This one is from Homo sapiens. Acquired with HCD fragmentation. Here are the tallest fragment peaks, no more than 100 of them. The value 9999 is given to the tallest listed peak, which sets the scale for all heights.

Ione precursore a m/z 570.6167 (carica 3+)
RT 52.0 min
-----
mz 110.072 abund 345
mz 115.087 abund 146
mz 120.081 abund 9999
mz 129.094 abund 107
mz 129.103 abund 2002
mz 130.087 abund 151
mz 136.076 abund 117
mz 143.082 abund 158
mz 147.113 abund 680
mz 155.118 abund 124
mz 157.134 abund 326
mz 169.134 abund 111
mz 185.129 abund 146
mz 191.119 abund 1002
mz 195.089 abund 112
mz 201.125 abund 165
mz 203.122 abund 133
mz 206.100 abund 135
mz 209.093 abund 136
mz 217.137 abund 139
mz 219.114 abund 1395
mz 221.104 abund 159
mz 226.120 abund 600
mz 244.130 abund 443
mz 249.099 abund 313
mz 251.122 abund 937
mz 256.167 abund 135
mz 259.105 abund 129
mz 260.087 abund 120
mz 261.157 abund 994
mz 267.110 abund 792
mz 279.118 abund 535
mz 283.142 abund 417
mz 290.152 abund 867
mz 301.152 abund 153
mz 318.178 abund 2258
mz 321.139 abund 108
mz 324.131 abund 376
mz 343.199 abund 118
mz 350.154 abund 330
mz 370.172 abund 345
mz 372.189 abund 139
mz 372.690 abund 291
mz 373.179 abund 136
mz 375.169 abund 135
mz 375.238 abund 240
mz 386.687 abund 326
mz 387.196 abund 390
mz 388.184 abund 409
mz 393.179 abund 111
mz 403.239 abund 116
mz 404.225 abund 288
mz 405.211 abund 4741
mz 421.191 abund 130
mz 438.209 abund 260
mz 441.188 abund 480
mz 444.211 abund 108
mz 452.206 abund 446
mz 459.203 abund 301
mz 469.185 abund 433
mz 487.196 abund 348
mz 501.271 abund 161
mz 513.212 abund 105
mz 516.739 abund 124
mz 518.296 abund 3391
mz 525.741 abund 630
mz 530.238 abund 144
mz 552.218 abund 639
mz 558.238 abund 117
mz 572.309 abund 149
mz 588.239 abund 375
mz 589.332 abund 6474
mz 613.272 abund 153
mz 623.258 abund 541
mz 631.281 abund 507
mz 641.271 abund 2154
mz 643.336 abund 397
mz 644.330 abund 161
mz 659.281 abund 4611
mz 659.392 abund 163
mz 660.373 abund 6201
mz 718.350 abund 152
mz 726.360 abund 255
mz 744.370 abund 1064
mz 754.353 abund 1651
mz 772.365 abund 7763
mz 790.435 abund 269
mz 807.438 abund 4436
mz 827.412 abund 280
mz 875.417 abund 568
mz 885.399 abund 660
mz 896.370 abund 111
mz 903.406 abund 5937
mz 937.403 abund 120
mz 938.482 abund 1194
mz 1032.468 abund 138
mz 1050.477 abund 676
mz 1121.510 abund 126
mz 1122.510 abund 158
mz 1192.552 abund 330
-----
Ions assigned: 110.072: imm(H), 115.087: int(AA-CO), 120.081: imm(F), 129.103: y(1)-H2O+, 130.087: y(1)-NH3+, 136.076: imm(Y), 143.082: int(AA), 147.113: y(1)+, 157.134: int(AL-CO), 185.129: int(AL), 191.119: int(FA-CO), 195.089: int(HG), 201.125: int(LS), 219.114: int(FA), 244.130: y(2)-NH3+, 249.099: b(2)-H2O+, 251.122: int(MF-CO), 256.167: int(AAL), 259.105: int(SGN), 261.157: y(2)+, 267.110: b(2)+, 279.118: int(MF), 290.152: int(FAA), 301.152: y(3)-NH3+, 318.178: y(3)+, 321.139: b(6)-H2O++, 324.131: b(3)+, 343.199: int(AALS), 350.154: int(MFA), 372.189: int(LSGN), 386.687: b(7)++, 387.196: y(4)-H2O+, 388.184: y(4)-NH3+, 393.179: int(GYTA), 403.239: int(FAAL), 404.225: y(8)++, 405.211: y(4)+, 421.191: int(MFAA), 452.206: b(8)++, 459.203: a(4)+, 469.185: b(4)-H2O+, 487.196: b(4)+, 501.271: y(5)-NH3+, 516.739: b(9)-H2O++, 518.296: y(5)+, 525.741: b(9)++, 572.309: y(6)-NH3+, 588.239: b(5)+, 589.332: y(6)+, 641.271: b(6)-H2O+, 659.281: b(6)+, 660.373: y(7)+, 744.370: a(7)+, 754.353: b(7)-H2O+, 772.365: b(7)+, 807.438: y(8)+, 875.417: a(8)+, 885.399: b(8)-H2O+, 903.406: b(8)+, 938.482: y(9)+, 1032.468: b(9)-H2O+, 1050.477: b(9)+, 1121.510: b(10)+, 1122.510: b(10)+ isotope, 1192.552: b(11)+
First choice: EHGYTALMFAALSGNK
Estimated confidence: very strong
Modifications: none; Molecular formula: C76H116N20O23S; Theoretical neutral mass: 1708.8243 Da; Precursor error: +2.3 ppm; Backbone bonds with an ion: 14 of 15; Taxon: Homo sapiens; Measured neutral mass: 1708.828 Da